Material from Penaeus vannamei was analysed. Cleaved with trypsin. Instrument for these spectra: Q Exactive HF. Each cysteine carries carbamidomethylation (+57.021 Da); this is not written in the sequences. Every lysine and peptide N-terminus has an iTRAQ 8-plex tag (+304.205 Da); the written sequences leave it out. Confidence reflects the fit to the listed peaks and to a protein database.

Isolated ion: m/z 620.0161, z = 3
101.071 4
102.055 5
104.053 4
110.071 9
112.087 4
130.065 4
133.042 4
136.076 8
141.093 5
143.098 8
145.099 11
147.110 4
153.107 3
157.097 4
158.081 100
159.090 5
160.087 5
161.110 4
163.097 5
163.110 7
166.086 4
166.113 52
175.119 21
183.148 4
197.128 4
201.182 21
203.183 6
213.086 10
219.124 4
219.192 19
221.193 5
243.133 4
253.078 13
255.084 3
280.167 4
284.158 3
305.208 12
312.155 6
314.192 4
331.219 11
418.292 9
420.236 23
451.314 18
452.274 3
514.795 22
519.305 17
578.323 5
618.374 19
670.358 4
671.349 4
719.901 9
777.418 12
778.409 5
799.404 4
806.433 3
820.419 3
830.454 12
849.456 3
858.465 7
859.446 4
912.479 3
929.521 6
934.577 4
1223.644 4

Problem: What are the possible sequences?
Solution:
1. DVVPDVLQELDRR, probability 0.99

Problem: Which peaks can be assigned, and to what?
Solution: 166.11 = y2^2 | 420.24 = b1 | 514.80 = y8^2 | 175.12 = y1 | 618.37 = b3 | 519.31 = b2 | 830.45 = b5 | 331.22 = y2 | 719.90 = y12^2 | 929.52 = b6 | 312.16 = VPD internal | 102.06 = imm(E) | 101.07 = imm(Q) | 1223.64 = y10-NH3 | 112.09 = imm(R-NH3) | 799.40 = y6-NH3 | 280.17 = y4^2 | 314.19 = y2-NH3 | 671.35 = y5-NH3 | 912.48 = y7-NH3